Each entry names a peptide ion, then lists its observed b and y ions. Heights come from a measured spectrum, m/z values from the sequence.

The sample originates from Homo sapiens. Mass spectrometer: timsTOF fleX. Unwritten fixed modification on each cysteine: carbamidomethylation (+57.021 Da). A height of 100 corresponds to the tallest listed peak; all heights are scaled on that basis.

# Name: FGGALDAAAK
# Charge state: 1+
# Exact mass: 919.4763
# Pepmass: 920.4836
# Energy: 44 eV
       Ion m/z  rel. int. (%)            Ion
============================================
       360.224             60            y4+
       446.240            100            b5+
       475.251             85            y5+
       561.267             75            b6+
       632.304             77            b7+
       703.341             92            b8+
       716.394             65            y8+
       774.378             72            b9+
END

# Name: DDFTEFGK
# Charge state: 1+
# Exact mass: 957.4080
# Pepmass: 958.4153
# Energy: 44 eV
       Ion m/z  rel. int. (%)            Ion
============================================
       351.203             71            y3+
       378.130            100            b3+
       479.177             59            b4+
       480.245             56            y4+
       581.293             59            y5+
       608.220             72            b5+
       728.361             84            y6+
       755.288             43            b6+
       812.310             91            b7+
       843.388             16            y7+
END

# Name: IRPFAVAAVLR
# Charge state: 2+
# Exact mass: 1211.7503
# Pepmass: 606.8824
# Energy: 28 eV
       Ion m/z  rel. int. (%)            Ion
============================================
       529.346             76            y5+
       585.351             66            b5+
       755.456             97            b7+
       826.493            100            b8+
       846.520             70            y8+
       943.572             40            y9+
      1038.646             75           b10+
END

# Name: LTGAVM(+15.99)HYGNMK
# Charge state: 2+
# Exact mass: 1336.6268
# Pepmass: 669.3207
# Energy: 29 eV
       Ion m/z  rel. int. (%)            Ion
============================================
       749.340             73            y6+
       896.375             32            y7+
      1066.481             42            y9+
      1123.502             16           y10+
      1224.550            100           y11+
END

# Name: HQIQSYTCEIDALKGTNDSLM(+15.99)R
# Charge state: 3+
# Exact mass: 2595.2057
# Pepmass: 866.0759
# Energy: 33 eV
       Ion m/z  rel. int. (%)            Ion
============================================
       379.209             90            b3+
       522.270             76            y4+
       574.245             82           b9++
       594.299             61            b5+
       637.297             63            y5+
       688.301            100          b11++
       723.820             82          b12++
       780.362             46          b13++
       852.388             57            y7+
       869.909             45          y15++
       909.409             33            y8+
       920.432             89          y16++
       923.444             30          b16++
      1037.504             60            y9+
      1037.979             49          b18++
      1109.509             99          y19++
      1147.484             47            b9+
      1166.051             55          y20++
      1230.081             78          y21++
END

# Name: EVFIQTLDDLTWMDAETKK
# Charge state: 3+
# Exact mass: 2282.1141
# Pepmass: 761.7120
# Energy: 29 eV
       Ion m/z  rel. int. (%)            Ion
============================================
       229.118             54            b2+
       376.187             43            b3+
       489.271             34            b4+
       504.745             14           y8++
       555.268             73           y9++
       576.335             33            y5+
       617.329             43            b5+
       783.379             45          y13++
       822.403             26            y7+
       831.461              6            b7+
       833.903            100          y14++
       897.933             54          y15++
       954.475             38          y16++
      1028.009             54          y17++
END

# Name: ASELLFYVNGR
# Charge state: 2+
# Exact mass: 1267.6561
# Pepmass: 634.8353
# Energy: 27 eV
       Ion m/z  rel. int. (%)            Ion
============================================
       288.119             65            b3+
       346.183             35            y3+
       401.203             32            b4+
       514.287             71            b5+
       608.315             58            y5+
       661.356             42            b6+
       755.383             85            y6+
       824.419             79            b7+
       868.468            100            y7+
       981.552             59            y8+
      1037.530             10            b9+
END

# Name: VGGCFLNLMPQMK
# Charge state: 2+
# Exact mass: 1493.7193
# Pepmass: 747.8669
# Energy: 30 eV
       Ion m/z  rel. int. (%)            Ion
============================================
       278.153             54            y2+
       374.149             60            b4+
       503.265             70            y4+
       634.302             75            b6+
       634.305             64            y5+
       747.389             49            y6+
       748.345             50            b7+
       861.429             87            b8+
       861.432            100            y7+
       974.516             17            y8+
       992.469             32            b9+
      1121.585             49            y9+
      1395.658             24           y12+
END

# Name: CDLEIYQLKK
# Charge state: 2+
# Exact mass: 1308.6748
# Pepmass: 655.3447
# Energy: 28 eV
       Ion m/z  rel. int. (%)            Ion
============================================
       388.292             76            y3+
       389.149             90            b3+
       516.350            100            y4+
       518.192             63            b4+
       631.276             53            b5+
       679.414             57            y5+
       792.498             60            y6+
       921.540             73            y7+
      1034.625             52            y8+
END

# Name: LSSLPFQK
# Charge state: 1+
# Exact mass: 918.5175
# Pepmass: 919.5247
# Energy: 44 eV
       Ion m/z  rel. int. (%)            Ion
============================================
       275.171             69            y2+
       401.239             79            b4+
       498.292             31            b5+
       519.293            100            y4+
       632.377             52            y5+
       719.409             51            y6+
       806.441             51            y7+
END

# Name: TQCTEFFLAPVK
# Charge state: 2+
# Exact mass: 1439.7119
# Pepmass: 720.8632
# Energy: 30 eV
       Ion m/z  rel. int. (%)            Ion
============================================
       414.271            100            y4+
       767.303             97            b6+
       821.492             90            y7+
       950.535             59            y8+
      1211.613             28           y10+
END

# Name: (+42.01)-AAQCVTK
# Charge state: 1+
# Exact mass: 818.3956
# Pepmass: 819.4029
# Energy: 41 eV
       Ion m/z  rel. int. (%)            Ion
============================================
       313.151             53            b3+
       347.229             66            y3+
       473.181            100            b4+
       507.260             85            y4+
       572.250             87            b5+
       635.318             57            y5+
       673.297             60            b6+
       706.355             32            y6+
END

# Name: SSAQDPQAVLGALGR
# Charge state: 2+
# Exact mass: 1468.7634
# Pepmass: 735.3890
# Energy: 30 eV
       Ion m/z  rel. int. (%)            Ion
============================================
       232.140             21            y2+
       345.224             27            y3+
       374.167             27            b4+
       416.262             23            y4+
       473.283             48            y5+
       489.194            100            b5+
       586.247             13            b6+
       586.367             55            y6+
       685.436             62            y7+
       714.305             32            b7+
       756.473             21            y8+
       785.342             50            b8+
       884.411             60            b9+
       884.531             18            y9+
       981.584             77           y10+
       997.495             45           b10+
      1054.516             21           b11+
      1096.611             38           y11+
      1125.553             14           b12+
      1224.670             15           y12+
      1238.638              6           b13+
END